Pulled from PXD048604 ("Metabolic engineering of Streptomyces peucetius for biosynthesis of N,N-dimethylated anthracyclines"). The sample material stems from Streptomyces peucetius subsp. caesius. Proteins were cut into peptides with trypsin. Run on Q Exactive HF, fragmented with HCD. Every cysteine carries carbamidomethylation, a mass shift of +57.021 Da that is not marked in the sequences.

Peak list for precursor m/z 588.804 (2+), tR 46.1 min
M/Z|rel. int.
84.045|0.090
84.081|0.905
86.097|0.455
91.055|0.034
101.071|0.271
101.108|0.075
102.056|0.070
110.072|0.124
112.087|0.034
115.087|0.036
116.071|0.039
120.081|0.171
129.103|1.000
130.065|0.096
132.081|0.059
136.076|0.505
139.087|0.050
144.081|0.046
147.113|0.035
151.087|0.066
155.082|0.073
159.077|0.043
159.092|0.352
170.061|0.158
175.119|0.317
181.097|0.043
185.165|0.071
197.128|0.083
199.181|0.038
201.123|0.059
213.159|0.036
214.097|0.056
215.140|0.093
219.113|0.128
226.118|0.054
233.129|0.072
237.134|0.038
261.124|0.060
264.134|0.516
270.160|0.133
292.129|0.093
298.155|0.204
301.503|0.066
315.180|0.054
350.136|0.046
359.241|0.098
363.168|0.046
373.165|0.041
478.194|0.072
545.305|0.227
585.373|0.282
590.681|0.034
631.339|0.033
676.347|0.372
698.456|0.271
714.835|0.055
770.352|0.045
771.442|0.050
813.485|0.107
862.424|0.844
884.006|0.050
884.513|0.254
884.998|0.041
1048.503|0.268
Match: KWWMGELAR (confidence 99%)
PTMs: none
Formula: C55H81N15O12S
Theoretical neutral mass: 1175.5910 Da
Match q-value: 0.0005
Taxon: Streptomyces peucetius
Order not shown by the fragments: G5-E6, L7-A8
Peak labels: y1 175.119 | y3 359.241 | y5 545.305 | y6 676.347 | y7 862.424 | y8 1048.503 | b2 315.180 | b2-NH3 298.155 | a1 101.108 | immonium E-H2O 84.045 | immonium K-NH3 84.081 | immonium L/I 86.097 | immonium E 102.056 | immonium R-NH3 112.087 | immonium W 159.092